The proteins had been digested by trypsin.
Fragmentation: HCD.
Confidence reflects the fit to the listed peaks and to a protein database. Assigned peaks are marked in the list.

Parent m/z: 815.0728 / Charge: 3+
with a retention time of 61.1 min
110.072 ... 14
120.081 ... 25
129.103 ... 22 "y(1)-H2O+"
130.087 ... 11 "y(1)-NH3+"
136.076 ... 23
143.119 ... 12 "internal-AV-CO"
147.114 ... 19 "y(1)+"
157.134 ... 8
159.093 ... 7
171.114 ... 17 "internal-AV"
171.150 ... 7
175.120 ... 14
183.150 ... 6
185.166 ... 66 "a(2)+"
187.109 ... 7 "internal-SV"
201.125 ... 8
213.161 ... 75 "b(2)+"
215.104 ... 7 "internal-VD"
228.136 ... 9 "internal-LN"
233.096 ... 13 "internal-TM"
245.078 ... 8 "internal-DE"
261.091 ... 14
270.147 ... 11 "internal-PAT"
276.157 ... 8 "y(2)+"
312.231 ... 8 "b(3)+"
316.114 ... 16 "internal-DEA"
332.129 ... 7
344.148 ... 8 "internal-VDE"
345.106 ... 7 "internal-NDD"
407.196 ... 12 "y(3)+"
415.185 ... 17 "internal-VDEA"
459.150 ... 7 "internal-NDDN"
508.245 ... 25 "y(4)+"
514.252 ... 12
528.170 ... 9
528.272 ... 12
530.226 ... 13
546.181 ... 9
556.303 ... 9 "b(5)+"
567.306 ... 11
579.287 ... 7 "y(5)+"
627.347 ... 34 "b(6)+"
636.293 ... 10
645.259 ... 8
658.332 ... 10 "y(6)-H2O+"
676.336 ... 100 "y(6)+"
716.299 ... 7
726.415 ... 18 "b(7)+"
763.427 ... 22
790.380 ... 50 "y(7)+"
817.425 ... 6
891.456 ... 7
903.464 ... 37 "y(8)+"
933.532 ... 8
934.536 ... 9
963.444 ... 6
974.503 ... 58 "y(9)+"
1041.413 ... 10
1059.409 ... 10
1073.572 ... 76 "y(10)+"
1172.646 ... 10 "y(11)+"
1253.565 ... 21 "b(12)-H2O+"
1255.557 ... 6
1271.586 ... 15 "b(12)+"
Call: LVVDEAVNDDNSVVALNPATMEK
Estimated probability: 0.99
Could also be: none in contention
Explained intensity: 73% | Neutral mass: 2442.197 Da | Order not shown by the fragments: L1-V2, D4-E5, N8-S12
Another precursor seems to contribute: MEAQEAENLLQHLGIPVPHSAR, 3+, precursor 814.09. Ions: y(1)+ 175.120, b(2)+ 261.091, b(3)+ 332.129, y(5)+ 567.306, y(7)+ 763.427, y(9)+ 933.532